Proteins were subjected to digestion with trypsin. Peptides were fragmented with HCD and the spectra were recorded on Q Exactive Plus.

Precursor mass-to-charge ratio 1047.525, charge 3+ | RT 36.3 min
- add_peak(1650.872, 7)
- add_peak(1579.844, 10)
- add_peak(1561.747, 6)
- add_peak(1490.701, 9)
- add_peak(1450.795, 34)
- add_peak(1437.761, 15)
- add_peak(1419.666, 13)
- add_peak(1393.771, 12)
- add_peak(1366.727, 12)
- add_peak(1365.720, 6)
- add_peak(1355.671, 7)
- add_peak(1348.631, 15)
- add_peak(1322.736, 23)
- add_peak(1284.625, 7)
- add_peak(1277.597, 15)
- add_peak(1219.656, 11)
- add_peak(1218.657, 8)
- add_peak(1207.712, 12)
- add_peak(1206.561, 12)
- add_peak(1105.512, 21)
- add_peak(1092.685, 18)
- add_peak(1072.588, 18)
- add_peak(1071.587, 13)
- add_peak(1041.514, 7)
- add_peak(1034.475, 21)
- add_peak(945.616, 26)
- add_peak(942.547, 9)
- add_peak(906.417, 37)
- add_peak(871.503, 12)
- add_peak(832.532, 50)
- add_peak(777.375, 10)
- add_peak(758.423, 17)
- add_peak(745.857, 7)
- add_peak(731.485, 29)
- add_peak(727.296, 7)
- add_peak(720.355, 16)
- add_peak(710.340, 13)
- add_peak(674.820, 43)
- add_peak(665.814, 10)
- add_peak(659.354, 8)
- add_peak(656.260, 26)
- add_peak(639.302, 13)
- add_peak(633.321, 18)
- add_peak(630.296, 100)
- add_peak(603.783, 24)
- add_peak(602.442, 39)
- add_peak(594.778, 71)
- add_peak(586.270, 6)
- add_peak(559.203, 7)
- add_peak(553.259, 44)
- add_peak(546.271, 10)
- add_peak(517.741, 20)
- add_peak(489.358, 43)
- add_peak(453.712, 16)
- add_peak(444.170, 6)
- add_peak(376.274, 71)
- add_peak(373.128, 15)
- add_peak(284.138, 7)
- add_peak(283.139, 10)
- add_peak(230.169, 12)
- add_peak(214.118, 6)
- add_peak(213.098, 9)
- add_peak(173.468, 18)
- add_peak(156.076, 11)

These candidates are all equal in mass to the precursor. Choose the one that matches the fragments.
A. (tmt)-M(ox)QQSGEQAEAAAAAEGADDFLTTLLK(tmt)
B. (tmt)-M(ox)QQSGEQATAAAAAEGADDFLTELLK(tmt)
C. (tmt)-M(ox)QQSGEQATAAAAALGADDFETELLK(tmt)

Answer: B

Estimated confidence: very high, 99%
Fragment assignments:
- AAA internal, 214.118
- whole tag, 230.169
- y1+, 376.274
- y2+, 489.358
- y3+, 602.442
- b3+, 633.321
- b4+, 720.355
- y4+, 731.485
- b5+, 777.375
- y5+, 832.532
- b6+, 906.417
- y6+, 945.616
- b7+, 1034.475
- b8-CH4SO+, 1041.514
- y7+, 1092.685
- b8+, 1105.512
- b9+, 1206.561
- y8+, 1207.712
- b10+, 1277.597
- y9+, 1322.736
- b11+, 1348.631
- b12-CH4SO+, 1355.671
- y10+, 1393.771
- b12+, 1419.666
- y11+, 1450.795
- b13+, 1490.701
- b14+, 1561.747
- y12+, 1579.844
- y13+, 1650.872